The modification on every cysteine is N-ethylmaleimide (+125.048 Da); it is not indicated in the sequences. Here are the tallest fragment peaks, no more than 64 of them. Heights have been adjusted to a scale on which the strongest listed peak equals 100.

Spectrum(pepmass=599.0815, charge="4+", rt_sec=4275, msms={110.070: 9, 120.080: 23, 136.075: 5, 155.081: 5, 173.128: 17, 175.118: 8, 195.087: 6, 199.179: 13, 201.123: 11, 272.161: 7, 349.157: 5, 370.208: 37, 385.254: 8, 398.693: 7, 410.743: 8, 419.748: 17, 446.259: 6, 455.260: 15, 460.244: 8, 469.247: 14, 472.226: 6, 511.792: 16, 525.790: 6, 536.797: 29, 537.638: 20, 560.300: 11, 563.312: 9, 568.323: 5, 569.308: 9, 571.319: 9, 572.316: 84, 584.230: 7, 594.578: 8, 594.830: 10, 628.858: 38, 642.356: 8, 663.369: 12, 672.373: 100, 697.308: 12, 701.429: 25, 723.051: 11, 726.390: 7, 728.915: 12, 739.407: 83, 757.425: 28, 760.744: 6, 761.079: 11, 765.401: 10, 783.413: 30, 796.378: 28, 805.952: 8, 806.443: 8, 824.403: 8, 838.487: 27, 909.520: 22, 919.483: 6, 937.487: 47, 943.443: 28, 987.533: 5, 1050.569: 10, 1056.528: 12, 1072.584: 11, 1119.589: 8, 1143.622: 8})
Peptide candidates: {"LLGHFGTGPGLSLAYAHTQALIR": 0.99}
Modified residues: none
Calculated monoisotopic mass: 2392.3015 Da
Error: -1.9 ppm
Explained intensity: 72%
Backbone bonds with an ion: 15 of 22
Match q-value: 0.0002
Measured neutral mass: 2392.297 Da
Residues whose order the peaks leave open: G3-F5, G6-T7, T18-I22
Matched peaks: 175.118 y1 | 701.429 y6 | 838.487 y7 | 419.748 y7^2 | 909.520 y8 | 1072.584 y9 | 536.797 y9^2 | 1143.622 y10 | 572.316 y10^2 | 628.858 y11^2 | 672.373 y12^2 | 728.915 y13^2 | 757.425 y14^2 | 805.952 y15^2 | 537.638 y15^3 | 723.051 y21^3 | 760.744 y22^3 | 568.323 b5 | 726.390 b7 | 783.413 b8 | 937.487 b10 | 469.247 b10^2 | 1050.569 b11 | 525.790 b11^2 | 569.308 b12^2 | 410.743 y7-H2O^2 | 446.259 y8-H2O^2 | 563.312 y10-H2O^2 | 663.369 y12-H2O^2 | 765.401 b8-H2O | 919.483 b10-H2O | 460.244 b10-H2O^2 | 1119.589 b12-H2O | 560.300 b12-H2O^2 | 199.179 a2 | 594.578 prec-H2O^4 | 594.830 prec-NH3^4 | 155.081 internal GP | 173.128 internal LS-CO | 195.087 internal GH | 201.123 internal LS | 272.161 internal SLA | 110.070 immonium H | 120.080 immonium F | 136.075 immonium Y | 761.079 y22^3 isotope

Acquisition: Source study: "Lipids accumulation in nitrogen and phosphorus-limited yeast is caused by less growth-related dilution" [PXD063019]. Species listed for the study: Yarrowia lipolytica and Rhodotorula toruloides. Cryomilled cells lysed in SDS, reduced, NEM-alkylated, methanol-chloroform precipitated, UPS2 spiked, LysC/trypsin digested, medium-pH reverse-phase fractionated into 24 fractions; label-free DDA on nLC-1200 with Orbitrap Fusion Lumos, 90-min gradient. The protease used was trypsin. MS2 fragmentation method: HCD.